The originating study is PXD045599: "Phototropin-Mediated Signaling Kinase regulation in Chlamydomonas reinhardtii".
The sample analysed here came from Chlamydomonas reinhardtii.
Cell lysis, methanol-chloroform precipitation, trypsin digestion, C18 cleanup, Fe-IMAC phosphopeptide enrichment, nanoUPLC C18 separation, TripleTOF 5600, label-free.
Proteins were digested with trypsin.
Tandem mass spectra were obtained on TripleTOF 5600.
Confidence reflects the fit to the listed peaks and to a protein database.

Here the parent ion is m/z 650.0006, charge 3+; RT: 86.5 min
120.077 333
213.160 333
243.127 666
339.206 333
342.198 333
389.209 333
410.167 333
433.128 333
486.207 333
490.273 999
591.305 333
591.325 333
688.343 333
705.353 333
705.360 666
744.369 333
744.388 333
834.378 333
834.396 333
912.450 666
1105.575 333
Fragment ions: {"213.160": "b2", "342.198": "b3", "389.209": "y3", "591.305": "y5", "705.353": "y6", "744.369": "b7", "834.396": "y7", "912.450": "b9-H2O"}
Candidate: VLEGMDVVSALENTTVDR 90%
Formula: C81H138N22O31S
Precursor mass error: +9.3 ppm
Share of listed intensity explained: 35%
Backbone bonds with an ion: 7 of 17
Order not fixed by the main ion series: V1-L2, G4-V7, V8-L11, V16-R18